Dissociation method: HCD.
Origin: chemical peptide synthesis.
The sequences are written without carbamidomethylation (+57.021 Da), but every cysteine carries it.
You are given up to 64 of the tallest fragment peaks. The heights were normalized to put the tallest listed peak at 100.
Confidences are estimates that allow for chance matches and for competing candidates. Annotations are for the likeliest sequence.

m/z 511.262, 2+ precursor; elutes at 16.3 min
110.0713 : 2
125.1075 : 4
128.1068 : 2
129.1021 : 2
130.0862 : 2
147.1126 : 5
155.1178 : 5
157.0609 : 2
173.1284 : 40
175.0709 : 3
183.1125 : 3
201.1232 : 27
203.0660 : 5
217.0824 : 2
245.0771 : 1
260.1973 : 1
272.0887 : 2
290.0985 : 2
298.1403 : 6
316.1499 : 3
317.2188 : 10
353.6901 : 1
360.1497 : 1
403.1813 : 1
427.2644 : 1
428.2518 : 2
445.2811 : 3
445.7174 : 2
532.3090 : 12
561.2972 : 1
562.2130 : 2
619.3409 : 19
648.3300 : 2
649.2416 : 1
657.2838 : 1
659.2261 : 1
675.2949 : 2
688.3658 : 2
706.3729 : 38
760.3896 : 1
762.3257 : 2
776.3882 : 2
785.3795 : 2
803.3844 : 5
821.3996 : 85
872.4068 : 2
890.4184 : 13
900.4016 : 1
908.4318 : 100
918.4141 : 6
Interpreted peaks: y1 (147.1126) | y2 (260.1973) | y3 (317.2188) | y4 (445.2811) | y5 (532.3090) | y6 (619.3409) | y7 (706.3729) | y7 2+ (353.6901) | y8 (821.3996) | y9 (908.4318) | b2 (201.1232) | b3 (316.1499) | b4 (403.1813) | b8 (762.3257) | y1-H2O (129.1021) | y1-NH3 (130.0862) | y4-H2O (427.2644) | y4-NH3 (428.2518) | y7-H2O (688.3658) | y8-H2O (803.3844) | y9-H2O (890.4184) | y9-H2O 2+ (445.7174) | b2-H2O (183.1125) | b3-H2O (298.1403) | a2 (173.1284) | internal-SS-H2O (157.0609) | internal-SS (175.0709) | internal-SD (203.0660) | internal-SDS-H2O (272.0887) | internal-SDS (290.0985) | internal-SSQG (360.1497)
Potential peptides:
- LSDSSSQGLK 0.99
Calculated monoisotopic mass: 1020.5088 Da
Observed mass: 1020.509 Da